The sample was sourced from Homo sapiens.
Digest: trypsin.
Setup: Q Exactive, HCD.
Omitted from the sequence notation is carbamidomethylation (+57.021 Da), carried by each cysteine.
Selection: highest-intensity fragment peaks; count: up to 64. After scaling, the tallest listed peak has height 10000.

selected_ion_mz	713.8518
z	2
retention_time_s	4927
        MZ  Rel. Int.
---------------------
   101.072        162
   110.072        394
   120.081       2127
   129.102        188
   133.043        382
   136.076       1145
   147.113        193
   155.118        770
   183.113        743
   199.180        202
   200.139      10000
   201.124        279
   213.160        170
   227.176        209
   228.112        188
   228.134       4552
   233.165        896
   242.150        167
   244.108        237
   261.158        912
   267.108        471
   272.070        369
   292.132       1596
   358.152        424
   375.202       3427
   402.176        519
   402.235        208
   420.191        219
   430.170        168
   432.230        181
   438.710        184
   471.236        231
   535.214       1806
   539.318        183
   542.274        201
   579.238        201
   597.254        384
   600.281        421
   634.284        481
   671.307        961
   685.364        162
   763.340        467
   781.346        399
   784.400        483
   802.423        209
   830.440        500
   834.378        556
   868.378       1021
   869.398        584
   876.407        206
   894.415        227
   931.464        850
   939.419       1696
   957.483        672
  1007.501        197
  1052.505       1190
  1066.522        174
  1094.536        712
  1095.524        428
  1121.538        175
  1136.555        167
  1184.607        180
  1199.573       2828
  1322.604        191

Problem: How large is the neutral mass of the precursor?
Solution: 1425.689 Da, from (m/z − 1.00728) × 2.

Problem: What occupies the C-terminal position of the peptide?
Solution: S, serine.

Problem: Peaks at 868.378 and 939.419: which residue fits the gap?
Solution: Spacing 71.041 -> alanine (A), residue mass 71.037.

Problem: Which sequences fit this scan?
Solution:
  NIFLASFVHEYS 99%

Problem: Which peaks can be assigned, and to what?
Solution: {"y4": 535.21, "y5": 634.28, "y6": 781.35, "y7": 868.38, "y8": 939.42, "y9": 1052.51, "y10": 1199.57, "b2": 228.13, "b3": 375.20, "y6-18": 763.34, "a2": 200.14, "int. IF-28": 233.17, "int. IF": 261.16, "int. HE": 267.11, "int. HEY": 430.17, "int. SFVH": 471.24, "immonium H": 110.07, "immonium F": 120.08, "immonium Y": 136.08}

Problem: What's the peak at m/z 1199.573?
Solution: The signal at m/z 1199.573 corresponds to y10, namely the last 10 residues (FLASFVHEYS), charge 1+.

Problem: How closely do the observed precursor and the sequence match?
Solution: By calculation the m/z is 713.8537, which means an error of -2.7 ppm.

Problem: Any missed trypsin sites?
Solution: No, none.

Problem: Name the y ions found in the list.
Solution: y4, y5, y6, y7, y8, y9 and y10.